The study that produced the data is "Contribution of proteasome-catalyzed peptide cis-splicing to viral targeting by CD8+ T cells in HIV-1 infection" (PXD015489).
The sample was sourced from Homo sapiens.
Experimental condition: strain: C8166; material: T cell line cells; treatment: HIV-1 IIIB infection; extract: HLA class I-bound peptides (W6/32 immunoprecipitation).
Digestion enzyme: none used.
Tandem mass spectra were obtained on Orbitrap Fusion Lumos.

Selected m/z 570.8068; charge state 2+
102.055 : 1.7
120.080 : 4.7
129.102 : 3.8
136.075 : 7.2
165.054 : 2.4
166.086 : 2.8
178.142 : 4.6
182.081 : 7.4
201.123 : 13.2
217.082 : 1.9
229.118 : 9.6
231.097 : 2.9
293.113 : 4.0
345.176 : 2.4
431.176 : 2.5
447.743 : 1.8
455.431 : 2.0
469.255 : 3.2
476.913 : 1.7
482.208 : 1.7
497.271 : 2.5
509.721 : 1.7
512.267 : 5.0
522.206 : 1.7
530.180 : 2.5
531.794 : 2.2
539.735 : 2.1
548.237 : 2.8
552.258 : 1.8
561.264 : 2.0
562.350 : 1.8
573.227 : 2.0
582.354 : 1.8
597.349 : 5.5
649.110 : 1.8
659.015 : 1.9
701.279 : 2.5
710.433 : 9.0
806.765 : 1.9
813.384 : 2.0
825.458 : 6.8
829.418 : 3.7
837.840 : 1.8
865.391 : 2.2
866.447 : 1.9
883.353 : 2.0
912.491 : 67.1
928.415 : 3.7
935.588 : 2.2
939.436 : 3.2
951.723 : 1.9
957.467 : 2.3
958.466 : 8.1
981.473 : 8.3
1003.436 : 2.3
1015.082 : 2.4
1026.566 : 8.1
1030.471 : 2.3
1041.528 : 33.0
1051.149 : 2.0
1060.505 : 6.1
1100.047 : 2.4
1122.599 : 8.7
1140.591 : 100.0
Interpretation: VESDIKRFF (secure, 99%)
Mods: none; Chemical formula: C53H81N13O15; Monoisotopic mass: 1139.5975 Da; Precursor error: +1.3 ppm; Backbone bonds with an ion: 7 of 8; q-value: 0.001; Protein match: Son of sevenless homolog 1 (SOS1, Q07889); Residues: 983-991; Species: Homo sapiens; Measured neutral mass: 1139.599 Da
Assignments: immonium E (102.055); immonium F (120.080); y1 (166.086); a2 (201.123); b2 (229.118); b4 (431.176); y7-18^2+ (447.743); y3 (469.255); y8-18^2+ (512.267); y4 (597.349); y5 (710.433); y6 (825.458); y7 (912.491); y8 (1041.528)